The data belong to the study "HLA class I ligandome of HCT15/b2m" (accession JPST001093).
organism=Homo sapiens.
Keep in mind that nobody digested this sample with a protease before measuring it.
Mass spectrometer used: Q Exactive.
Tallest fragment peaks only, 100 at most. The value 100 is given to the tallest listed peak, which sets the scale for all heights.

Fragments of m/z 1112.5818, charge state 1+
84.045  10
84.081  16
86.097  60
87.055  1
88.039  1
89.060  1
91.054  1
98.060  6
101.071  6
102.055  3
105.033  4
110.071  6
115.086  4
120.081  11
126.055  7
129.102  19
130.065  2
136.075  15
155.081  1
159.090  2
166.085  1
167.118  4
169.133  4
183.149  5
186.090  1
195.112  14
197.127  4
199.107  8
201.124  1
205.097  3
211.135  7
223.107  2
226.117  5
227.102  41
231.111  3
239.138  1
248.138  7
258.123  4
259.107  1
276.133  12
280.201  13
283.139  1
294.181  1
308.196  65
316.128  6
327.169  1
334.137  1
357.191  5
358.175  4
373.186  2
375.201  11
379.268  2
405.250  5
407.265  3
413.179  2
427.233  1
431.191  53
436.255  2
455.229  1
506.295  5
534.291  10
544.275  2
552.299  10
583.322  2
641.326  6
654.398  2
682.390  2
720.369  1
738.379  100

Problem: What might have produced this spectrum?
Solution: QFVPPLPEW, 90% / FQVPPLPEW, 10%
Two adjacent residues could be the other way round.

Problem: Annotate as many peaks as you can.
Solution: 84.05: imm(E-H2O) | 86.10: imm(L/I) | 101.07: a1 | 102.06: imm(E) | 120.08: imm(F) | 159.09: imm(W) | 167.12: internal PP-CO | 169.13: internal VP-CO | 195.11: internal PP | 197.13: internal VP | 199.11: internal PE-CO | 205.10: y1 | 227.10: internal PE | 248.14: a2 | 276.13: b2 | 294.18: internal VPP | 308.20: internal PPL | 316.13: y2-H2O | 334.14: y2 | 375.20: b3 | 405.25: internal PPLP | 407.27: internal VPPL | 413.18: y3-H2O | 431.19: y3 | 455.23: b4-NH3 | 534.29: internal PPLPE | 544.28: y4 | 641.33: y5 | 654.40: a6 | 682.39: b6 | 720.37: y6-H2O | 738.38: y6

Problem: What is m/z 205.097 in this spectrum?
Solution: The identity of the m/z 205.097 peak is y1: the last residue (W), charge 1+.

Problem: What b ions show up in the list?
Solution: b2, b3 and b6.

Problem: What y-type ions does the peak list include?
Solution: y1, y2, y3, y4, y5 and y6.

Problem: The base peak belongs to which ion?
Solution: m/z 738.379 is identified as y6, representing the last 6 residues (PPLPEW), charge 1+.